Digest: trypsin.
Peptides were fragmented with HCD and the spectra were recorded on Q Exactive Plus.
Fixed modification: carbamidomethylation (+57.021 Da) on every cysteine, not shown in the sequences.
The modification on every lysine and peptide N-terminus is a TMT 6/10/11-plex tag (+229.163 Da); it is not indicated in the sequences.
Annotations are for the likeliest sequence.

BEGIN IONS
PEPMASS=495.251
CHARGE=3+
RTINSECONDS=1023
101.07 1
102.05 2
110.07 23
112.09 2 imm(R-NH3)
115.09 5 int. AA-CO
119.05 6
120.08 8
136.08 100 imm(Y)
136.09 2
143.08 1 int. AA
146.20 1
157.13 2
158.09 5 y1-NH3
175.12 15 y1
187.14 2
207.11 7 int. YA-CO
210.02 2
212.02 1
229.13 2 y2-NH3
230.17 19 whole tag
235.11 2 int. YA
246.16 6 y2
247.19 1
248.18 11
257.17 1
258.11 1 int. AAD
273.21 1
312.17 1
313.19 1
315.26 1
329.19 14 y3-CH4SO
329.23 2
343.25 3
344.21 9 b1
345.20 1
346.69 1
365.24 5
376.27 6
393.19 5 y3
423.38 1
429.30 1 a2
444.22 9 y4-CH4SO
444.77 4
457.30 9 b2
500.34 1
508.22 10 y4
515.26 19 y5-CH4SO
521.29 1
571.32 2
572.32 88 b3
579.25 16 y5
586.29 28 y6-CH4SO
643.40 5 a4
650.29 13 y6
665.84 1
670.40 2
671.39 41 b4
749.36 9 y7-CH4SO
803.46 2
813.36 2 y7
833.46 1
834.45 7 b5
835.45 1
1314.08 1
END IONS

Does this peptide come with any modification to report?
Affirmative: oxidation on M9.

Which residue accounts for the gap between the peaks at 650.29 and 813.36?
The step is 163.07; tyrosine (Y) has residue mass 163.06 and matches it.

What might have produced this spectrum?
* NLDVYAADM[+15.9949]AR - 0.99

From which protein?
TonB-dependent receptor (EKJ_09580, A0A3T1CGL0), residues 150 to 160 (shared; other genes: 1).

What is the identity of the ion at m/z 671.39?
You are looking at b4 at m/z 671.39, which corresponds to the first 4 residues (NLDV), charge 1+.

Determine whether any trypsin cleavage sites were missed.
No site was missed.

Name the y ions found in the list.
y1, y2, y3, y4, y5, y6 and y7.